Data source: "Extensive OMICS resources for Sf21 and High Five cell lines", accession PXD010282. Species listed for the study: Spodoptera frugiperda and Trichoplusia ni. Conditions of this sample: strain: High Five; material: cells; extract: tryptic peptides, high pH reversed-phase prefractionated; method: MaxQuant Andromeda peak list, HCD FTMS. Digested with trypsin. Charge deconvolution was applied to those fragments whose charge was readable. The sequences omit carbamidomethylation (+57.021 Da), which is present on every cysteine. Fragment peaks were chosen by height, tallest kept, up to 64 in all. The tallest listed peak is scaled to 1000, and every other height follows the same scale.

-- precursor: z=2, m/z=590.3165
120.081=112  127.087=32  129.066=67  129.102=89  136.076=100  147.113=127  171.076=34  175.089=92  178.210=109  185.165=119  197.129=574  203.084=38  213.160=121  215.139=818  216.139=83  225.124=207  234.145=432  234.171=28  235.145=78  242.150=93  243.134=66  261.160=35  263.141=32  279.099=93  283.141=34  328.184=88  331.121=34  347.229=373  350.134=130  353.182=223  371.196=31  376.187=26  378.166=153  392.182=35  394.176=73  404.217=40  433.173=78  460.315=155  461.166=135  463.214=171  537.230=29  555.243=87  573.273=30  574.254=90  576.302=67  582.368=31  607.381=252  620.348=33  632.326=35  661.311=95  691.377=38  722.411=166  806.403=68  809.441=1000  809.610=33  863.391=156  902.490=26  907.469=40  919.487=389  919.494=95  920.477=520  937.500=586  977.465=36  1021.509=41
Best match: EIQSDFLLSK 99%
Mods: none
Molecular formula: C53H86N12O18
Precursor error: +0.1 ppm
Bond coverage: 8 of 9
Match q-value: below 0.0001
Neutral mass: 1178.618 Da
Stretches of unproven order: E1-I2
Ions assigned:
120.081=112(Imm-F)  127.087=32(none)  129.066=67(none)  129.102=89(y1-H2O)  136.076=100(none)  147.113=127(y1)  171.076=34(none)  175.089=92(none)  178.210=109(none)  185.165=119(none)  197.129=574(none)  203.084=38(none)  213.160=121(none)  215.139=818(a2)  216.139=83(none)  225.124=207(b2-H2O)  234.145=432(y2)  234.171=28(none)  235.145=78(none)  242.150=93(int(IQ))  243.134=66(b2)  261.160=35(int(FL))  263.141=32(none)  279.099=93(none)  283.141=34(none)  328.184=88(none)  331.121=34(none)  347.229=373(y3)  350.134=130(int(SDF))  353.182=223(b3-H2O)  371.196=31(b3)  376.187=26(int(DFL))  378.166=153(none)  392.182=35(none)  394.176=73(none)  404.217=40(none)  433.173=78(none)  460.315=155(y4)  461.166=135(none)  463.214=171(none)  537.230=29(none)  555.243=87(b5-H2O)  573.273=30(none)  574.254=90(none)  576.302=67(none)  582.368=31(none)  607.381=252(y5)  620.348=33(none)  632.326=35(none)  661.311=95(none)  691.377=38(none)  722.411=166(y6)  806.403=68(none)  809.441=1000(y7)  809.610=33(none)  863.391=156(none)  902.490=26(none)  907.469=40(none)  919.487=389(y8-H2O)  919.494=95(none)  920.477=520(y8-NH3)  937.500=586(y8)  977.465=36(none)  1021.509=41(none)